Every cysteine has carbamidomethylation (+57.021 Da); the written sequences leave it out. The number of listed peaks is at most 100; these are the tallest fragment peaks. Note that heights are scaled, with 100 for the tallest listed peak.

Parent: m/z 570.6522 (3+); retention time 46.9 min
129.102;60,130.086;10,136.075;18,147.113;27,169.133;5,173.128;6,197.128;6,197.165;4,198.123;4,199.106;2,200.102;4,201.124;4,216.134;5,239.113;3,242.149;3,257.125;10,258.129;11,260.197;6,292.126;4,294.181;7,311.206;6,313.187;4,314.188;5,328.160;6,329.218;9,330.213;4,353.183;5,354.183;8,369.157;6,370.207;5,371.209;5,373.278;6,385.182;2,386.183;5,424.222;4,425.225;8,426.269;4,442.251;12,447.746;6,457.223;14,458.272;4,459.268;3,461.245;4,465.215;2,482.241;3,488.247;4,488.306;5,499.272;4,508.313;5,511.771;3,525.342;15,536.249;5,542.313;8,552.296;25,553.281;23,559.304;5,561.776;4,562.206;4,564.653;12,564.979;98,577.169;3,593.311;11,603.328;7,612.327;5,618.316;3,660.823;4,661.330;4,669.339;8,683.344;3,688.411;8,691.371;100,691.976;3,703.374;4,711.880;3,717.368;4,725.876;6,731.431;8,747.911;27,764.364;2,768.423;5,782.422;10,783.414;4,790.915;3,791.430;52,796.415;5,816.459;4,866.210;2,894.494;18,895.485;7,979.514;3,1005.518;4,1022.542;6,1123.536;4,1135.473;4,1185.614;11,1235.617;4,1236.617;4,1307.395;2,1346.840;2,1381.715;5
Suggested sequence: KSLPVYQYKDDLLK
ID confidence: 99%
PTMs: none | Molecular formula: C80H128N18O23 | Precursor error: -3.0 ppm | Explained intensity: 68% | Cleavages seen: 13 of 13 | Organism: Schizosaccharomyces pombe | Order not fixed by the main ion series: none
Assigned peaks:
y1: 147.11
y2: 260.20
y3: 373.28
y4: 488.31
y5: 603.33
y6: 731.43
y7: 894.49
y7^2+: 447.75
y8: 1022.54
y8^2+: 511.77
y9: 1185.61
y9^2+: 593.31
y11: 1381.72
y11^2+: 691.37
y12^2+: 747.91
y13^2+: 791.43
b2: 216.13
b3: 329.22
b4: 426.27
b5: 525.34
b6: 688.41
b7: 816.46
b8: 979.51
b11^2+: 669.34
b12^2+: 725.88
b13^2+: 782.42
y1-H2O: 129.10
y1-NH3: 130.09
y8-NH3: 1005.52
b2-H2O: 198.12
b2-NH3: 199.11
b3-H2O: 311.21
b5-NH3: 508.31
b11-NH3^2+: 660.82
b12-NH3^2+: 717.37
prec-H2O^3+: 564.65
prec-NH3^3+: 564.98
int PV-CO: 169.13
int SL-CO: 173.13
int PV: 197.13
int SL: 201.12
int YQ: 292.13
int PVYQ: 488.25
immonium Y: 136.08
b11-NH3^2+ iso1: 661.33

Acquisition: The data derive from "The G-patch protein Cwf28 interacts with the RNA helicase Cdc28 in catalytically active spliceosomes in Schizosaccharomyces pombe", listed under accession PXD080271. The origin of the sample is Schizosaccharomyces pombe. The sample: strain: h- cwf28-TAP::KanMX4; genotype: Cwf28 C-terminally TAP-tagged; material: tandem affinity purification eluate from cells; treatment: bait: Cwf28-TAP; medium: YE + 5S, 32 °C; extract: tandem affinity purification, tryptic digest. The enzyme used for digestion was trypsin. Instrument used: LTQ Orbitrap Elite. Fragmentation used: HCD.